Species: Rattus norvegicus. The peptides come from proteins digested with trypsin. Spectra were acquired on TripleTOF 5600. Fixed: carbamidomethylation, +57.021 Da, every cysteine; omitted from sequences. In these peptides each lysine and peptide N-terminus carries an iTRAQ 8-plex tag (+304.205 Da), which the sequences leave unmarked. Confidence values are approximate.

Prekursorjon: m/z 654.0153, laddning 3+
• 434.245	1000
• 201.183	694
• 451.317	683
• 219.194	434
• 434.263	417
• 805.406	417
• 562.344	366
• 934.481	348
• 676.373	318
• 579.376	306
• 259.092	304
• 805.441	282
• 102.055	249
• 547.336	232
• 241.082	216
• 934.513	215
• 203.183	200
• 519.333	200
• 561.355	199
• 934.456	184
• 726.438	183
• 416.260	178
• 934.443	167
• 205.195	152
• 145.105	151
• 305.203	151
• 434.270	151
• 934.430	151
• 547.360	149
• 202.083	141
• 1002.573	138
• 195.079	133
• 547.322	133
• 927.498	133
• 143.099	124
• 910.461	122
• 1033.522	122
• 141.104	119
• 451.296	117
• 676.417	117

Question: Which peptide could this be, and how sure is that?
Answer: ELEEEVSNFQK
Confidence: 99%

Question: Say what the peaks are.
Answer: 451.317 is y1+; 579.376 is y2+; 726.438 is y3+; 927.498 is y5+; 434.263 is b1+; 547.336 is b2+; 676.373 is b3+; 805.406 is b4+; 934.456 is b5+; 1033.522 is b6+; 562.344 is y2-NH3+; 519.333 is a2+; 102.055 is Imm-E

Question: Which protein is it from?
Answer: Septin-11 (Septin11, B3GNI6), residues 387 to 397.

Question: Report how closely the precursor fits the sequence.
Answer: The calculated m/z comes out at 654.0210, for an error of -8.7 ppm.

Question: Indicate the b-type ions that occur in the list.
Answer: b1, b2, b3, b4, b5 and b6.